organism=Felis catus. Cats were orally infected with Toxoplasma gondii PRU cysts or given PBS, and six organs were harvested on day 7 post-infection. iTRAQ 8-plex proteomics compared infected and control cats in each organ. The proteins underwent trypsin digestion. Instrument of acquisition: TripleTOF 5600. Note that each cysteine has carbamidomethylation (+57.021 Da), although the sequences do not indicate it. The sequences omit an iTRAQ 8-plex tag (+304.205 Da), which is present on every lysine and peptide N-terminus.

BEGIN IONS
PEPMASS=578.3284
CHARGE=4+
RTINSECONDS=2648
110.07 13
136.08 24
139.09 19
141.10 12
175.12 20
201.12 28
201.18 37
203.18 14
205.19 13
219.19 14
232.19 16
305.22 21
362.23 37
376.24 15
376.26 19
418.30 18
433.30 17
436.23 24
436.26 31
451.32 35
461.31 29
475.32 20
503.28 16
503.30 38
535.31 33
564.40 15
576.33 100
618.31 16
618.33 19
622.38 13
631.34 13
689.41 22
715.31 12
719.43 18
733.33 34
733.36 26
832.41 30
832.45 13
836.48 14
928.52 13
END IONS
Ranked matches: {"GVDIEDKIVDDLQSR": "high, 99%"}
Chemical formula: C85[13C]14H168N26[15N]2O34
Monoisotopic mass: 2309.2688 Da
Share of listed intensity explained: 34%
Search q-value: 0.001
Source protein: DNA/pantothenate metabolism flavoprotein C-terminal domain-containing protein (PPCS, A0ABI8ABC3)
Protein positions: 393-407
Taxon: Felis catus
Measured neutral mass: 2309.284 Da
Ion assignments: y1 at 175.12; y4 at 503.30; y5 at 618.31; y6 at 733.33; y7 at 832.41; b1 at 362.23; b3 at 576.33; b4 at 689.41; a2 at 433.30